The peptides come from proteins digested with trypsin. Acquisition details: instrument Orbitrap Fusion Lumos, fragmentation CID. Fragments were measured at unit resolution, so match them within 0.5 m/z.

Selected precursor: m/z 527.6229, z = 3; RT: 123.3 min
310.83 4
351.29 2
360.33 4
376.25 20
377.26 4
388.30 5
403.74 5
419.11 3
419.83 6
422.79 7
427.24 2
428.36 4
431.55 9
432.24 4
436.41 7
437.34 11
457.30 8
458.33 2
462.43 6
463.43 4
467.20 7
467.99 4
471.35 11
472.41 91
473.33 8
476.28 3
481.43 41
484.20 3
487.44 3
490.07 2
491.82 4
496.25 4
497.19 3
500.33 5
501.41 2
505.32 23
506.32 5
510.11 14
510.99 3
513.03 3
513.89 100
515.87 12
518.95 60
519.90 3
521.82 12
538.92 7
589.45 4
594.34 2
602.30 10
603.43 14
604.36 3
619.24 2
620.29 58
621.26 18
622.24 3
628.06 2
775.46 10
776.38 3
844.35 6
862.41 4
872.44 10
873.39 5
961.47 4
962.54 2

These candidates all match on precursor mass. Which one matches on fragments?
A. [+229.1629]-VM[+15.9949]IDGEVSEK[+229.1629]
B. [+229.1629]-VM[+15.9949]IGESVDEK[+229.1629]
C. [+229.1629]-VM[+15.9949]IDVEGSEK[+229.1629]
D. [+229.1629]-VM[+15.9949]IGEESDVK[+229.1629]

[+229.1629]-VM[+15.9949]IGESVDEK[+229.1629], candidate B.

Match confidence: 99%
Matched peaks: 376.25 (y_1), 377.26 (y_1 M+1), 403.74 (y_5++), 431.55 (b_6++), 472.41 (b_7-H2O++), 476.28 (b_2), 481.43 (b_7++), 505.32 (y_2), 506.32 (y_2 M+1), 521.82 (precursor-H2O+++), 589.45 (b_3), 602.30 (y_3-H2O), 603.43 (b_9++), 620.29 (y_3), 621.26 (y_3 M+1), 775.46 (b_5), 776.38 (b_5 M+1), 862.41 (b_6), 961.47 (b_7), 962.54 (b_7 M+1)